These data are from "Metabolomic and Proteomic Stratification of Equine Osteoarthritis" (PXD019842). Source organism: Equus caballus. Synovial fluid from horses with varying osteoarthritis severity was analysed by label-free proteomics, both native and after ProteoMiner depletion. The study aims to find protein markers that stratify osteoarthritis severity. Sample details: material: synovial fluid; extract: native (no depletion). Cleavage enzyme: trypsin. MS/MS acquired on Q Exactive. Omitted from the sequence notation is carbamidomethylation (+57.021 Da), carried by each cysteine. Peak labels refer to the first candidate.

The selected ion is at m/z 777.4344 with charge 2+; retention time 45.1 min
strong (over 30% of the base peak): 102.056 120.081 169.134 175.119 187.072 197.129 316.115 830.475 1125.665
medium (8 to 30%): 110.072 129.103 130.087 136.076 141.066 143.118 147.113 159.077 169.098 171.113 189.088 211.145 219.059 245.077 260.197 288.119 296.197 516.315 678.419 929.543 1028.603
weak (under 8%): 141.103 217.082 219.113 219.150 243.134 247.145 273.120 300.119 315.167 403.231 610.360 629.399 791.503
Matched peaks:
175.12	y1
403.23	y3
516.32	y4
629.40	y5
830.48	y7
929.54	y8
1028.60	y9
1125.67	y10
187.07	b2
316.12	b3
273.12	y2-NH3
159.08	a2
288.12	a3
169.13	int PV-CO
197.13	int PV
211.15	int LP
217.08	int DE-CO
243.13	int EL
245.08	int DE
296.20	int PVV
315.17	int SNL
610.36	int PVVSNL
102.06	immonium E
Proposed peptide: ADELPVVSNLILDR
Chance of being right: 0.99
Modifications: none
Elemental formula: C68H116N18O23
Calculated monoisotopic mass: 1552.8461 Da
Error: +5.3 ppm
Bond coverage: 10 of 13
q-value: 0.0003
Order not fixed by the main ion series: A1-D2, S8-N9, L12-D13